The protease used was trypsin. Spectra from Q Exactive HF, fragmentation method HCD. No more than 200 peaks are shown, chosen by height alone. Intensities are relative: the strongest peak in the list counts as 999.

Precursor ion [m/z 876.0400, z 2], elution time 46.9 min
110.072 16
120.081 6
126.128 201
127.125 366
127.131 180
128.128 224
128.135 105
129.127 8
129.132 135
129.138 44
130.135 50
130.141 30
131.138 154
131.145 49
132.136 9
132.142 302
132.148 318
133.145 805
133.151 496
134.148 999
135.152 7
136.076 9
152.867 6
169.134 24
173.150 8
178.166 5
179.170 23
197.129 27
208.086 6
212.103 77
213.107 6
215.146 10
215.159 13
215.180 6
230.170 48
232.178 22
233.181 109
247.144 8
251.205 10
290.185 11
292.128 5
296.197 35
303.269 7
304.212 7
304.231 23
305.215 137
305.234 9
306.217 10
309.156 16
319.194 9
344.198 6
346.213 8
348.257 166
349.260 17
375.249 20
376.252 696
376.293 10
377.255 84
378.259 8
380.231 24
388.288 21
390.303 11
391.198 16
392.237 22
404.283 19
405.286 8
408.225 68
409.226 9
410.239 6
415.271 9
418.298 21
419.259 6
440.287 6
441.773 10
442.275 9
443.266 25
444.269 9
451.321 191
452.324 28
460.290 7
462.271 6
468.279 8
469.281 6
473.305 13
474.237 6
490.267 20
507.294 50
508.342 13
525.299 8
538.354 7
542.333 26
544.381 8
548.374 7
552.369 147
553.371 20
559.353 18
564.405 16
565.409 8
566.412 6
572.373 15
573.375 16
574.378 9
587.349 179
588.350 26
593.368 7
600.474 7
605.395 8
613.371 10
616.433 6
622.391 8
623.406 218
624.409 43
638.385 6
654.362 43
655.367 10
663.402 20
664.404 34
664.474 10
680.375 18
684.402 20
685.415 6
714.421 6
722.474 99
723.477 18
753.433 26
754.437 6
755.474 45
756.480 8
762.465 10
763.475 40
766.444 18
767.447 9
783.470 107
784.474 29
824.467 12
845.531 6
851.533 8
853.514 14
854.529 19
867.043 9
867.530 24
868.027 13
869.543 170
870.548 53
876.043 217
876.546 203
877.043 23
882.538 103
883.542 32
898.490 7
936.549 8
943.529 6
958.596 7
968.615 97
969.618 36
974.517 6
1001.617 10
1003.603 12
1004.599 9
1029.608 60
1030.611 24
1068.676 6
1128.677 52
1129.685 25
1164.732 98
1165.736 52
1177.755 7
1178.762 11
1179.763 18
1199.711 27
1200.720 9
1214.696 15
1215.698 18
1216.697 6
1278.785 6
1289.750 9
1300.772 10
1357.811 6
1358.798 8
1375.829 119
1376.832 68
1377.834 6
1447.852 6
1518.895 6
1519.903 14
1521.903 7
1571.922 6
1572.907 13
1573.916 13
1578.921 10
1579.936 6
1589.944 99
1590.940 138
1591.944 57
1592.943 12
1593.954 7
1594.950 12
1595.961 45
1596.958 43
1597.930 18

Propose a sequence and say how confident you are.
#1 (+304.21)-APNPVVFVATK(+304.21) (99%)

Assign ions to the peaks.
mz,ion
134.148,reporter ion
133.145,reporter ion
376.252,b1
133.151,reporter ion
127.125,reporter ion
132.148,reporter ion
132.142,reporter ion
128.128,reporter ion
623.406,y3
876.043,precursor^2
876.546,precursor^2 isotope
126.128,reporter ion
451.321,y1
127.131,reporter ion
587.349,b3
869.543,y5
348.257,a1
131.138,reporter ion
552.369,y2
305.215,whole tag
129.132,reporter ion
1375.829,y10
783.470,b5
128.135,reporter ion
882.538,b6
722.474,y4
1164.732,y8
968.615,y6
377.255,b1 isotope
212.103,int(PN)
408.225,int(PNPV)
1376.832,y10 isotope
1029.608,b7
870.548,y5 isotope
1165.736,y8 isotope
1128.677,b8
130.135,reporter ion
507.294,int(PNPVV)
131.145,reporter ion
755.474,a5
129.138,reporter ion
654.362,int(PNPVVF)
624.409,y3 isotope
969.618,y6 isotope
296.197,int(PVV)
883.542,b6 isotope
130.141,reporter ion
784.474,b5 isotope
452.324,y1 isotope
197.129,int(PV)
1199.711,b9
588.350,b3 isotope
542.333,int(PVVFV)
443.266,int(PVVF)
1129.685,b8 isotope
867.530,precursor-NH3^2
169.134,int(PV-CO)
1030.611,b7 isotope
877.043,precursor^2 2nd isotope
684.402,b4
553.371,y2 isotope
559.353,a3
723.477,y4 isotope
766.444,b5-NH3
349.260,a1 isotope
309.156,int(PNP)
868.027,precursor-NH3^2 isotope
473.305,b2
613.371,int(PVVFVA)
1300.772,b10
306.217,whole tag isotope
1001.617,a7
655.367,int(PNPVVF) isotope
132.136,reporter ion
1200.720,b9 isotope
767.447,b5-NH3 isotope
867.043,precursor-H2O^2
409.226,int(PNPV) isotope
444.269,int(PVVF) isotope
378.259,b1 2nd isotope
129.127,reporter ion
346.213,int(VVF)
1358.798,y10-NH3
756.480,a5 isotope
605.395,y3-H2O
851.533,y5-H2O
247.144,int(VF)
135.152,reporter ion
1278.785,y9
410.239,int(NPVV)
1377.834,y10 2nd isotope
120.081,imm(F)
213.107,int(PN) isotope
1357.811,y10-H2O

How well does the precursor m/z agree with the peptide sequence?
The expected m/z is 876.0392, making the error +0.9 ppm.

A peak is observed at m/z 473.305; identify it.
m/z 473.305 is labelled b2, which refers to the first 2 residues (AP), charge 1+.

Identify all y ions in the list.
y1, y2, y3, y4, y5, y6, y8, y9 and y10.

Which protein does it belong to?
Metastasis-associated protein MTA2 (MTA2, O94776), residues 601 to 611.